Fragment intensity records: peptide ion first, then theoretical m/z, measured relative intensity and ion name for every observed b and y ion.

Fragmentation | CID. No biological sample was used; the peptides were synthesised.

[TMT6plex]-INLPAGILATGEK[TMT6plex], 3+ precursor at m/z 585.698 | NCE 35
332.197 (3.4) [y4^2]
343.254 (13.6) [b1]
367.716 (3.4) [y5^2]
376.276 (100.0) [y1]
424.258 (3.4) [y6^2]
457.297 (6.8) [b2]
480.800 (1.7) [y7^2]
505.318 (61.0) [y2]
509.311 (3.4) [y8^2]
562.340 (100.0) [y3]
570.381 (23.7) [b3]
649.898 (8.5) [y11^2]
663.387 (37.3) [y4]
667.434 (1.7) [b4]
706.919 (8.5) [y12^2]
734.425 (15.3) [y5]
738.471 (5.1) [b5]
795.493 (27.1) [b6]
847.509 (3.4) [y6]
908.577 (42.4) [b7]
1021.661 (13.6) [b8]
1092.698 (1.7) [b9]

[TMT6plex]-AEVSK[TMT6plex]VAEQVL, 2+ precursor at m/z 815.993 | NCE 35
301.207 (2.0) [b1]
430.250 (6.0) [b2]
487.308 (7.0) [b5^2]
529.318 (4.0) [b3]
536.842 (11.0) [b6^2]
572.361 (12.0) [b7^2]
616.350 (2.0) [b4]
636.882 (34.0) [b8^2]
700.911 (100.0) [b9^2]
750.445 (77.0) [b10^2]
973.608 (3.0) [b5]
1015.635 (2.0) [y7]
1072.677 (4.0) [b6]
1102.667 (5.0) [y8]
1143.714 (4.0) [b7]
1201.735 (4.0) [y9]
1272.756 (5.0) [b8]
1330.778 (3.0) [y10]

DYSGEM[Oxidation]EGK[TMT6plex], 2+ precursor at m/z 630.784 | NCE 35
279.098 (6.0) [b2]
355.191 (9.0) [y4^2]
366.130 (7.0) [b3]
376.276 (18.0) [y1]
419.713 (2.0) [y5^2]
433.297 (59.0) [y2]
448.223 (14.0) [y6^2]
491.739 (100.0) [y7^2]
552.194 (38.0) [b5]
562.340 (58.0) [y3]
573.271 (28.0) [y8^2]
699.229 (15.0) [b6]
709.375 (45.0) [y4]
828.272 (21.0) [b7]
838.418 (13.0) [y5]
885.293 (10.0) [b8]
895.439 (21.0) [y6]
982.471 (10.0) [y7]

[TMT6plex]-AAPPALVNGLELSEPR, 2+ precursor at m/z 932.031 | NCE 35
272.172 (9.0) [y2]
301.207 (15.0) [b1]
372.244 (33.0) [b2]
401.214 (1.0) [y3]
450.743 (2.0) [y8^2]
469.297 (3.0) [b3]
488.246 (2.0) [y4]
601.330 (11.0) [y5]
637.387 (5.0) [b5]
697.886 (2.0) [y13^2]
730.373 (4.0) [y6]
746.412 (71.0) [y14^2]
750.471 (8.0) [b6]
781.930 (2.0) [y15^2]
843.457 (2.0) [y7]
849.540 (7.0) [b7]
900.479 (24.0) [y8]
963.582 (4.0) [b8]
1014.521 (14.0) [y9]
1020.604 (1.0) [b9]
1113.590 (8.0) [y10]
1133.688 (2.0) [b10]
1226.674 (7.0) [y11]
1262.731 (11.0) [b11]
1297.711 (4.0) [y12]
1375.815 (3.0) [b12]
1394.764 (15.0) [y13]
1462.847 (2.0) [b13]
1491.817 (100.0) [y14]
1562.854 (18.0) [y15]
1591.889 (22.0) [b14]
1688.942 (1.0) [b15]

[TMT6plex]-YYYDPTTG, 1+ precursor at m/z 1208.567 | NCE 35
375.187 (1.0) [y4]
393.234 (20.0) [b1]
556.297 (42.0) [b2]
719.360 (45.0) [b3]
816.341 (4.0) [y7]
834.387 (100.0) [b4]
931.440 (5.0) [b5]
1032.488 (20.0) [b6]
1133.535 (21.0) [b7]

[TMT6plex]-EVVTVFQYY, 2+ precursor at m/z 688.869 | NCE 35
345.145 (42.3) [y2]
473.203 (19.2) [y3]
557.350 (26.9) [b3]
620.271 (46.2) [y4]
658.397 (11.5) [b4]
719.340 (3.8) [y5]
757.466 (100.0) [b5]
820.388 (15.4) [y6]
904.534 (34.6) [b6]
1032.593 (100.0) [b7]

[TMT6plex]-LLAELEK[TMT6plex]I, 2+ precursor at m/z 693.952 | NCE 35
343.254 (32.0) [b1]
456.338 (24.0) [b2]
466.287 (2.0) [y6^2]
489.360 (27.0) [y2]
527.375 (19.0) [b3]
618.402 (18.0) [y3]
628.405 (100.0) [b7^2]
656.418 (31.0) [b4]
731.486 (27.0) [y4]
769.502 (14.0) [b5]
860.529 (20.0) [y5]
898.545 (24.0) [b6]
931.566 (36.0) [y6]
1044.650 (38.0) [y7]

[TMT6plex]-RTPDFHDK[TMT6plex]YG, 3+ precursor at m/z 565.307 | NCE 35
292.690 (2.4) [b3^2]
350.203 (100.0) [b4^2]
386.271 (4.9) [b1]
423.737 (4.9) [b5^2]
424.727 (9.8) [y5^2]
487.319 (14.6) [b2]
492.267 (21.9) [b6^2]
498.261 (24.4) [y6^2]
549.780 (78.0) [b7^2]
555.775 (17.1) [y7^2]
584.372 (2.4) [b3]
596.361 (43.9) [y3]
604.301 (2.4) [y8^2]
654.825 (2.4) [y9^2]
699.399 (34.2) [b4]
711.387 (31.7) [y4]
846.467 (2.4) [b5]
848.446 (4.9) [y5]
995.515 (34.2) [y6]